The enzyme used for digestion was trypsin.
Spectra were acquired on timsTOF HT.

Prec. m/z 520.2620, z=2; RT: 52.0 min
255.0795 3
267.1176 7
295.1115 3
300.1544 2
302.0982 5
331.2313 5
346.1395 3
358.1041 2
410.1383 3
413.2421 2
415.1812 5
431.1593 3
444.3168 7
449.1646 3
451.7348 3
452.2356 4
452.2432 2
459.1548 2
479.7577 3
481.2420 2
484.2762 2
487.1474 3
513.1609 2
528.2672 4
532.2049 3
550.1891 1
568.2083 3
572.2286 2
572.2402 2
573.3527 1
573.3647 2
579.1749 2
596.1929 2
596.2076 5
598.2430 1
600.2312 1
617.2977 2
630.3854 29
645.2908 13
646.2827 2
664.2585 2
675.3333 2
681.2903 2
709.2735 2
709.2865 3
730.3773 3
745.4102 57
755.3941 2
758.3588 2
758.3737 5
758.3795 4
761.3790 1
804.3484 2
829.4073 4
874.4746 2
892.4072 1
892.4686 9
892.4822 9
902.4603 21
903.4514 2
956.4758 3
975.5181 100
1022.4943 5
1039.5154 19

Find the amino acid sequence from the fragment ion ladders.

Precursor m/z 520.2620 at 2+ works out to 1038.509 Da neutral mass.

Start at 19.018 (water plus a proton) and follow the y series from the C-terminus:
y? 331.2313: +312.2135 = tentatively R + R
y? 444.3168: +113.0855 = L/I
y? 573.3647: +129.0479 = E
y? 630.3854: +57.0207 = G
y? 745.4102: +115.0248 = D
y? 892.4822: +147.0720 = F
Going from the last y ion to the whole peptide (MH+): 147.03 = M(+15.99)

b ions in order from the N-terminus, measured from a proton (1.007):
b2 295.1115: +294.1042 = perhaps F + M(+15.99), or M + Y (order unknown)
b3 410.1383: +115.0268 = D
b? 596.2076: +186.0693 = perhaps W, or A + D, or E + G (order unknown)
b? 709.2865: +113.0789 = L/I
From: last b ion; to: whole peptide (MH+ - H2O); difference: 312.22 = tentatively R + R

Combined: M[Oxidation]FDGEL<gap 312.2135>. These steps give only the mass of each gap. Leu and Ile weigh the same, so both are written L.

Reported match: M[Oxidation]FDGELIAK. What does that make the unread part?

The gap of 312.2135 is IAK, calculated 312.216.
Whole peptide: calculated 1038.506 Da, measured 1038.509.

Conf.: almost certain, 99%
Ion assignments: 267.1176 (a2), 295.1115 (b2), 300.1544 (internal GEL), 302.0982 (internal DGE), 331.2313 (y3), 346.1395 (b3-CH4SO), 410.1383 (b3), 413.2421 (internal GELI), 415.1812 (internal DGEL), 444.3168 (y4), 449.1646 (internal FDGE), 532.2049 (b5-CH4SO), 568.2083 (a5), 573.3647 (y5), 596.2076 (b5), 630.3854 (y6), 645.2908 (b6-CH4SO), 681.2903 (a6), 709.2865 (b6), 745.4102 (y7), 758.3737 (b7-CH4SO), 804.3484 (b7-H2O), 829.4073 (b8-CH4SO), 874.4746 (y8-H2O), 892.4822 (y8), 1039.5154 (p)